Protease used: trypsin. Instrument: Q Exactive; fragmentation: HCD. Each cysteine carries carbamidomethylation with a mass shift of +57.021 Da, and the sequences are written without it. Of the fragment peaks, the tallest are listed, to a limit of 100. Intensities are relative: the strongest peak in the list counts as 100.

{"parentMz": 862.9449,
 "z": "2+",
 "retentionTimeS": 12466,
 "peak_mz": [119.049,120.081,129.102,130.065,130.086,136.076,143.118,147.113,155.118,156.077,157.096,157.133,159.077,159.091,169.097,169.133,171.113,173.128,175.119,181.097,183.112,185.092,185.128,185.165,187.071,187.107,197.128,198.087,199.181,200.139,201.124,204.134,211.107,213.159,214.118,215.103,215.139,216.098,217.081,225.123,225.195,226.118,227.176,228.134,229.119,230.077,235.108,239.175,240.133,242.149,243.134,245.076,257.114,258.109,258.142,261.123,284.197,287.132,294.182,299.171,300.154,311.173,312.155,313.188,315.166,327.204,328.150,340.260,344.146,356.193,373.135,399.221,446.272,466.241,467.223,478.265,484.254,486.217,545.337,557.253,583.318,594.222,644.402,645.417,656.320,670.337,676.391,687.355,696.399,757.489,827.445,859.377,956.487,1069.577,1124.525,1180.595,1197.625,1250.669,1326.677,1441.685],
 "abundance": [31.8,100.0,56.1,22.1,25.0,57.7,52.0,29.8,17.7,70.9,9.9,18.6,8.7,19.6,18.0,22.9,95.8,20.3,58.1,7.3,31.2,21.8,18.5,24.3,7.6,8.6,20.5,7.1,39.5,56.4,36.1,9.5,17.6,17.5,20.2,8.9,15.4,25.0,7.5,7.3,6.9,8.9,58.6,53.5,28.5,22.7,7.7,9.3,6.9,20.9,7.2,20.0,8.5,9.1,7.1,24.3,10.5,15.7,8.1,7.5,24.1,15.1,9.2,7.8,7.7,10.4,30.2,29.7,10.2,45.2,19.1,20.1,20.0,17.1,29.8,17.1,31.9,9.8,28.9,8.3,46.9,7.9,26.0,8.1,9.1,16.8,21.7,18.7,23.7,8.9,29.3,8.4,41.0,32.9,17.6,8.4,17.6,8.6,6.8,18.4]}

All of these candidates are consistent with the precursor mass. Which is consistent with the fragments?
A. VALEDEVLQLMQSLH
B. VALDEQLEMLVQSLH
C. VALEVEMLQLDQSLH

VALDEQLEMLVQSLH, candidate B.

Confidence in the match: almost certain, 99%
Marked peaks:
- y1, 156.077
- y3, 356.193
- y4, 484.254
- y5, 583.318
- y6, 696.399
- y7, 827.445
- y8, 956.487
- y9, 1069.577
- y10, 1197.625
- y11, 1326.677
- y12, 1441.685
- b2, 171.113
- b3, 284.197
- b4, 399.221
- b6, 656.320
- y4-H2O, 466.241
- y4-NH3, 467.223
- y10-NH3, 1180.595
- a2, 143.118
- ALD internal, 300.154
- VQS internal, 315.166
- DEQ internal, 373.135
- LDEQ internal, 486.217